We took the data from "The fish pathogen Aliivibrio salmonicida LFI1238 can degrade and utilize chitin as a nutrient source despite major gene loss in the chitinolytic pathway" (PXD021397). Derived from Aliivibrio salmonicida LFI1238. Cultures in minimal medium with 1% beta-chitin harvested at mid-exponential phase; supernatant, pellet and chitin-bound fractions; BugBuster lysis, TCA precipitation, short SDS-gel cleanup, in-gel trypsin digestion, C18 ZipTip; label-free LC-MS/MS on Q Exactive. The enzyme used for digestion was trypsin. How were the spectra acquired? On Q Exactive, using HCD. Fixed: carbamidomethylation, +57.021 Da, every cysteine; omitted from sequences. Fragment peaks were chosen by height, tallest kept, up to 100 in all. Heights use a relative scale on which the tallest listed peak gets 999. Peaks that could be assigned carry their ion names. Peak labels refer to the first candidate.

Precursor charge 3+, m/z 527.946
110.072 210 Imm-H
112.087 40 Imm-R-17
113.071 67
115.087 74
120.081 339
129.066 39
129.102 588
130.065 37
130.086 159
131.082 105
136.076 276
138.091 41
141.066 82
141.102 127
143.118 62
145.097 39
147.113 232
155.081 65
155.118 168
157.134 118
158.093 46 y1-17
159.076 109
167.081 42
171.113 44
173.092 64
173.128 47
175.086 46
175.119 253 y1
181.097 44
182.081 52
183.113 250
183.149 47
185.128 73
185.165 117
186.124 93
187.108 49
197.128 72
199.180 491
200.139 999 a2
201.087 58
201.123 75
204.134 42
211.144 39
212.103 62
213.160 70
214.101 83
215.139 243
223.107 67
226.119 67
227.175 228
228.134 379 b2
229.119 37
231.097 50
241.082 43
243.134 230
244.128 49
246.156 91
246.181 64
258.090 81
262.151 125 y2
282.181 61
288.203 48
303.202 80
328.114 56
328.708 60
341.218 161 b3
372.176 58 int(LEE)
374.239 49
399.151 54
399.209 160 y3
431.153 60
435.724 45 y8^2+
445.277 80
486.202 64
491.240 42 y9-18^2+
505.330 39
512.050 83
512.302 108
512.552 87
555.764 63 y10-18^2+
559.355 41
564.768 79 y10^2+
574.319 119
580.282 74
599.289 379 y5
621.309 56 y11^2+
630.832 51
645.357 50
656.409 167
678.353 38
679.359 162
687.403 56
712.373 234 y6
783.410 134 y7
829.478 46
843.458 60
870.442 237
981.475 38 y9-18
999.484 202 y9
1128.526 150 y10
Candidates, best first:
1. NLILEESALAEHSR: 99%
PTMs: none | Formula: C67H112N20O24 | Theoretical neutral mass: 1580.8158 Da | Matched intensity: 33% | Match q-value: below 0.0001 | Protein's organism: Aliivibrio salmonicida | Observed mass: 1580.816 Da | Residues whose order the peaks leave open: N1-L2, A10-E11
Likely interfering peptide: GTAEDKFAALEAAGVK/3 at m/z 526.61, with y1 147.113, b2 159.076, y2 246.181, y3 303.202, y4 374.239, y5 445.277, y6 574.319, y7 687.403, y9 829.478